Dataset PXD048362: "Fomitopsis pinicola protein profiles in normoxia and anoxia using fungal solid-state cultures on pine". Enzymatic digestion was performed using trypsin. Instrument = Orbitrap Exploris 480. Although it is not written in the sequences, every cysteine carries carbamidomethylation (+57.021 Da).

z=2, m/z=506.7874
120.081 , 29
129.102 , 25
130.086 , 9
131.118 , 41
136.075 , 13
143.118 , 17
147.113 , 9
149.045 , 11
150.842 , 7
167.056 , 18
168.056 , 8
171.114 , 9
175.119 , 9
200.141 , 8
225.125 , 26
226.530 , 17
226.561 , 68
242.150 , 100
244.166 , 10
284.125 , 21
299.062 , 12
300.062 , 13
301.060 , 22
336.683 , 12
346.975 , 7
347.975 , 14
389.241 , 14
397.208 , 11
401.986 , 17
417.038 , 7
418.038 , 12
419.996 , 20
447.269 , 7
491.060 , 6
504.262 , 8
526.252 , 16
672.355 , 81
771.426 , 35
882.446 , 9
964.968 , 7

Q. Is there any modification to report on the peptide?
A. No.

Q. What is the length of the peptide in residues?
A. 9 residues.

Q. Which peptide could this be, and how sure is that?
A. LQVPADLEK [very high, 99%]

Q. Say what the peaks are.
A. 129.10 y1-H2O | 130.09 y1-NH3 | 147.11 y1 | 225.13 b2-NH3 | 242.15 b2 | 284.13 int PAD | 336.68 y6 2+ | 389.24 y3 | 397.21 int PADL | 504.26 y4 | 526.25 int PADLE | 672.36 y6 | 771.43 y7 | 882.45 y8-NH3

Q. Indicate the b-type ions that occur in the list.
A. b2.

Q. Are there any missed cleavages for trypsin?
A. No.

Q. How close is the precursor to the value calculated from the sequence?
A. The mass error is +0.2 ppm, as the calculated m/z is 506.7873.

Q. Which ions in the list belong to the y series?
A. y1, y3, y4, y6 and y7.